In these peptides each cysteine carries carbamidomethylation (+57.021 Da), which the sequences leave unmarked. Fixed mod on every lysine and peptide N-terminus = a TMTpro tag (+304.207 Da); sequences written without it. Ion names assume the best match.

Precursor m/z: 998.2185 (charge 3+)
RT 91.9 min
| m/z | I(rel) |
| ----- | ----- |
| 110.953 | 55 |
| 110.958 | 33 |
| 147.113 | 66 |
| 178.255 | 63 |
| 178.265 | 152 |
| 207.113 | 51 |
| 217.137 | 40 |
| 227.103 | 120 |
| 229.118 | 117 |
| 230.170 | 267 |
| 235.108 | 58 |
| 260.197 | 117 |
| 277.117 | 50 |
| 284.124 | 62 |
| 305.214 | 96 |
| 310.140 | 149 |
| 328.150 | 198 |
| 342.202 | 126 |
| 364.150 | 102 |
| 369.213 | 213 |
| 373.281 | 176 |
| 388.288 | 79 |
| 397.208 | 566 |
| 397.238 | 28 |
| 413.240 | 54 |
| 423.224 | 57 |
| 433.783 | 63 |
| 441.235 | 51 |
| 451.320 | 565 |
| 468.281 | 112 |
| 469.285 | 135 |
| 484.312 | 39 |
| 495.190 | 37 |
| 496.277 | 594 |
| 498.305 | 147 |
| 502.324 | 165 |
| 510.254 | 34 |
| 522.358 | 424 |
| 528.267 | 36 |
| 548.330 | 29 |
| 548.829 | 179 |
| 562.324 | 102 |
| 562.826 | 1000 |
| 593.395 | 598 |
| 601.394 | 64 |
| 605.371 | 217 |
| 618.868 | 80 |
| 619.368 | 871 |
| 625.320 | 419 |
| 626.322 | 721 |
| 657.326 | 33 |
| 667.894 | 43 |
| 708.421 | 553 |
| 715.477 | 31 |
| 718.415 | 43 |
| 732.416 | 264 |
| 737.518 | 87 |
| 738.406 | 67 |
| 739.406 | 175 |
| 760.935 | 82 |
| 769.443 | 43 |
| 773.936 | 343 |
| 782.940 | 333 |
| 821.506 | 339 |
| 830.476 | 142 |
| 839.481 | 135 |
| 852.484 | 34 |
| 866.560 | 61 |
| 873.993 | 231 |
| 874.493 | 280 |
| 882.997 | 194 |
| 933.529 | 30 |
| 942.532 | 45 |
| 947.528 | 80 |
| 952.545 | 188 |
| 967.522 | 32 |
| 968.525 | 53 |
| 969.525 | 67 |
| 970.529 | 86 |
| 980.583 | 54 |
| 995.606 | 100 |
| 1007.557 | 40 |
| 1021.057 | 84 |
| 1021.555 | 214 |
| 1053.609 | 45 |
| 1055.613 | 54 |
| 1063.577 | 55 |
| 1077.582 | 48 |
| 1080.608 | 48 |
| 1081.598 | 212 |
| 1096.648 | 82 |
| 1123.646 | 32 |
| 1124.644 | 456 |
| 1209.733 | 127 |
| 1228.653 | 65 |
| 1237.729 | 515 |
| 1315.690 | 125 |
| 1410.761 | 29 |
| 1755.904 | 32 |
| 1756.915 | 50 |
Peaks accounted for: 451.320 = y1, 522.358 = y2, 593.395 = y3, 708.421 = y4, 821.506 = y5, 952.545 = y6, 1081.598 = y7, 1228.653 = y8, 1315.690 = y9, 1755.904 = y13, 737.518 = b1, 866.560 = b2, 433.783 = b2 2+, 995.606 = b3, 498.305 = b3 2+, 1124.644 = b4, 562.826 = b4 2+, 1237.729 = b5, 619.368 = b5 2+, 667.894 = b6 2+, 732.416 = b7 2+, 782.940 = b8 2+, 839.481 = b9 2+, 882.997 = b10 2+, 1021.057 = b12 2+, 1063.577 = y7-H2O, 1410.761 = y10-H2O, 773.936 = b8-H2O 2+, 830.476 = b9-H2O 2+, 873.993 = b10-H2O 2+, 947.528 = b11-H2O 2+, 1096.648 = a4, 1209.733 = a5, 207.113 = int(SF-CO), 227.103 = int(PE), 229.118 = int(LD), 235.108 = int(SF), 277.117 = int(FE), 310.140 = int(PET-H2O), 328.150 = int(PET), 364.150 = int(SFE), 441.235 = int(IPET), 495.190 = int(SFEM), 528.267 = int(PETIS), 305.214 = cleaved tag, 874.493 = b10-H2O 2+ M+1, 1756.915 = y13 M+1
Potential peptides:
  KEEEIPETISFEMLDAAK (confidence 99%)
Mods: only the fixed ones
Chemical formula: C115[13C]21H221N23[15N]6O42S
Theoretical neutral mass: 2991.6296 Da
Intensity explained: 61%
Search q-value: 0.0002
Source protein: Protein FAM162A (Fam162a, Q9D6U8)
Protein positions: 80-97
Measured neutral mass: 2991.634 Da
Order not fixed by the main ion series: none

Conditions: The sample under study is from Mus musculus. Experimental condition: material: heart. Digestion was done with trypsin. Precursors were fragmented using HCD; instrument: Orbitrap Fusion Lumos.